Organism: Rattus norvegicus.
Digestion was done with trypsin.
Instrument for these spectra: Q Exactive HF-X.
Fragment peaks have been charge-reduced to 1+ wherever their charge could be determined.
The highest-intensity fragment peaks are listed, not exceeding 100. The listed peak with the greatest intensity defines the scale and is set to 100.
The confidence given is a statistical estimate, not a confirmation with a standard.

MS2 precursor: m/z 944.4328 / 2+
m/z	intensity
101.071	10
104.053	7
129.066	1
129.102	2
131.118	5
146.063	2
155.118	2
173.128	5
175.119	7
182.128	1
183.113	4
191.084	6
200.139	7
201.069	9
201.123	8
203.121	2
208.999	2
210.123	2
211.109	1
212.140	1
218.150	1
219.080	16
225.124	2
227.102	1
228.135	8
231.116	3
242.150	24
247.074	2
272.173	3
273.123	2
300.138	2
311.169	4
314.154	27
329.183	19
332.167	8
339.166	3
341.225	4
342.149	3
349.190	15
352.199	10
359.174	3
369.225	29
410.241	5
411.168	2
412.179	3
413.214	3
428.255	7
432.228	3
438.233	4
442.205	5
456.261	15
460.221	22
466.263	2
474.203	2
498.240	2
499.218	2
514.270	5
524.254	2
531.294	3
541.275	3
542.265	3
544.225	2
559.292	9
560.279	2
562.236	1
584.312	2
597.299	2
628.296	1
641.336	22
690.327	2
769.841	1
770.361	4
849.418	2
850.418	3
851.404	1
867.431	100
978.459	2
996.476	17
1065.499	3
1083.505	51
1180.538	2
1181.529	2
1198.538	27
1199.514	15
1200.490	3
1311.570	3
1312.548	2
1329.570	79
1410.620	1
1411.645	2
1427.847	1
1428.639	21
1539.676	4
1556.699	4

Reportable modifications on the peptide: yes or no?
Negative.

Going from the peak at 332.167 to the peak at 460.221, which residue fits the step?
The residue mass of glutamine (Q) is 128.059, which matches the gap of 128.054.

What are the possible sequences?
- MSLQVMDSEPEGQSPPR (0.99)

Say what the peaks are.
101.071 is imm. Q, 104.053 is imm. M, 173.128 is int(SL-28), 175.119 is y1, 183.113 is int(SL-18), 191.084 is a2, 200.139 is int(QV-28), 201.069 is b2-18, 201.123 is int(SL), 203.121 is int(VM-28), 219.080 is b2, 227.102 is int(EP), 228.135 is int(QV), 231.116 is int(VM), 242.150 is int(LQ), 247.074 is int(MD), 272.173 is y2, 311.169 is int(SLQ-18), 314.154 is b3-18, 329.183 is int(SLQ), 332.167 is b3, 352.199 is y3-17, 359.174 is int(QVM), 369.225 is y3, 412.179 is int(PEGQ), 432.228 is a4, 442.205 is b4-18, 456.261 is y4, 460.221 is b4, 474.203 is int(QVMD), 499.218 is int(PEGQS), 531.294 is a5, 541.275 is b5-18, 542.265 is y10^2, 559.292 is b5, 584.312 is y5, 641.336 is y6, 690.327 is b6, 769.841 is y14-18^2, 849.418 is y8-18, 850.418 is y8-17, 867.431 is y8, 978.459 is y9-18, 996.476 is y9, 1065.499 is y10-18, 1083.505 is y10, 1180.538 is y11-18, 1198.538 is y11, 1311.570 is y12-18, 1312.548 is y12-17, 1329.570 is y12, 1410.620 is y13-18, 1428.639 is y13, 1539.676 is y14-17, 1556.699 is y14

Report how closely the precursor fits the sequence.
Using the theoretical m/z of 944.4324, one obtains an error of +0.4 ppm.

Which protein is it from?
Phospholipid phosphatase-related protein type 4 (Plppr4, Q7TMB7), residues 461 to 477.